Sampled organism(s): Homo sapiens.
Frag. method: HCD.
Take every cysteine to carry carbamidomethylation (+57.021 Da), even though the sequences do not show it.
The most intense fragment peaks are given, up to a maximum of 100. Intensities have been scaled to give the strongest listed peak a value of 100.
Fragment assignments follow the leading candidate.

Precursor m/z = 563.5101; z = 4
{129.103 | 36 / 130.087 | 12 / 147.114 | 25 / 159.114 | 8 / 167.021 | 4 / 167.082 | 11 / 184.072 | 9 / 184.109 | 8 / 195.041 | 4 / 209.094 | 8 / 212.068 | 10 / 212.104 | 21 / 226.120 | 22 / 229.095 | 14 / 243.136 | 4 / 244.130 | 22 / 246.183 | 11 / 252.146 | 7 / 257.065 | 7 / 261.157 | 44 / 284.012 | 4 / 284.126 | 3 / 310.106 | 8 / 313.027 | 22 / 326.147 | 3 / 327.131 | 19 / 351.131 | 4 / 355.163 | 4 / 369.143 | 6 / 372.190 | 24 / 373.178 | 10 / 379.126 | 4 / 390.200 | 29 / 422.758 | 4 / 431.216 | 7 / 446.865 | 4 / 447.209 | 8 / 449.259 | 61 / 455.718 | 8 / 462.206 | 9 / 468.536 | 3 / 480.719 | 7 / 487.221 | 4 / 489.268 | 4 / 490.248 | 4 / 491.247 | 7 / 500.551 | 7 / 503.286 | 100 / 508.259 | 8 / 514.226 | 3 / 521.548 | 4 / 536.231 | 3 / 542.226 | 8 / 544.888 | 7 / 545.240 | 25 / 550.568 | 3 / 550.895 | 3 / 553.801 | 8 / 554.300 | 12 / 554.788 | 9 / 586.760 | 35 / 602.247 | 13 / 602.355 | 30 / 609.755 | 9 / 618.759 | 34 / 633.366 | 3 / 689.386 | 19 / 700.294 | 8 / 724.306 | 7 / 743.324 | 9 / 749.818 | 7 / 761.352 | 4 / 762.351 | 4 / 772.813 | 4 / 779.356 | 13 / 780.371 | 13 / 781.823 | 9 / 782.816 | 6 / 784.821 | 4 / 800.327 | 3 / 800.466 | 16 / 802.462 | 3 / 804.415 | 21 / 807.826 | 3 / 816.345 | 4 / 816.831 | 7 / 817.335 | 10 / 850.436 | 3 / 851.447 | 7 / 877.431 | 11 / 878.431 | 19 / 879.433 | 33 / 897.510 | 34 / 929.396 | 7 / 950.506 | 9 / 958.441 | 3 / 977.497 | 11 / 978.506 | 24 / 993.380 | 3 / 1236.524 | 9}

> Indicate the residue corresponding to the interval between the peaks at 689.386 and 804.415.
Delta = 115.029; match: aspartate (D) (residue mass 115.027).

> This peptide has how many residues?
Residue count: 19.

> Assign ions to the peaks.
* 129.103 = y1-H2O
* 130.087 = y1-NH3
* 147.114 = y1
* 184.109 = internal-PN-CO
* 212.104 = internal-PN
* 226.120 = b2-H2O
* 243.136 = internal-LE
* 244.130 = b2
* 252.146 = y4^2
* 261.157 = y2
* 327.131 = internal-PND
* 355.163 = b3-H2O
* 372.190 = y3-H2O
* 373.178 = b3
* 390.200 = y3
* 480.719 = b8^2
* 487.221 = b4
* 503.286 = y4
* 508.259 = y9^2
* 521.548 = b13^3
* 536.231 = b9-H2O^2
* 545.240 = b9^2
* 550.568 = b14^3
* 602.247 = b5
* 602.355 = y5
* 609.755 = b10-H2O^2
* 618.759 = b10^2
* 689.386 = y6
* 724.306 = b12^2
* 761.352 = y13^2
* 772.813 = b13-H2O^2
* 781.823 = b13^2
* 804.415 = y7
* 816.831 = b14-NH3^2
* 817.335 = b14-NH3^2 13C
* 1236.524 = b10

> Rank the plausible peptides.
DKENDKTEEM[+15.9949]PNDSVLENK
Match probability: 0.99

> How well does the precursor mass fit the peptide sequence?
Theoretical m/z 563.5062; mass error +6.9 ppm.